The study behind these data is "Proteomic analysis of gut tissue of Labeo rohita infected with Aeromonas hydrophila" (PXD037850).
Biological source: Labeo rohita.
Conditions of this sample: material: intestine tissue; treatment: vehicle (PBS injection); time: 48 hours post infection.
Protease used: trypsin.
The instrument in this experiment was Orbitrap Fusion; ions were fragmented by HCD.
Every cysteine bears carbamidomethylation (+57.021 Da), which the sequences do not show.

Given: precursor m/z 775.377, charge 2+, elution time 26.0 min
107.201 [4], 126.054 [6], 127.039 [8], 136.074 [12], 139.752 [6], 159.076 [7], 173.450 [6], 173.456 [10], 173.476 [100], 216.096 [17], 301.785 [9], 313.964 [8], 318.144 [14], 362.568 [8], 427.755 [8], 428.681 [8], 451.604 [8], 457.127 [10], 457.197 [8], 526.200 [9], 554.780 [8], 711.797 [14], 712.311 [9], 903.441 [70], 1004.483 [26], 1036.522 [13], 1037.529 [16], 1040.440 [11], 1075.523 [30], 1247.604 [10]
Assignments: b2 = 216.096, b5-H2O = 457.197, y9 = 903.441, y10 = 1004.483, y11 = 1075.523, y13 = 1247.604
Candidates:
1. SQSTAATPSSTSAPTR, probability 0.90
Mods: none; Calculated mass: 1548.7380 Da; Cleavages seen: 5 of 15; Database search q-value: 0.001; Protein: Proteasomal ubiquitin receptor ADRM1 (H4Q32_015623, A0ABQ8LHD9); Organism: Labeo rohita; Neutral mass: 1548.739 Da; Residues whose order the peaks leave open: S1-Q2, T4-A5, P8-R16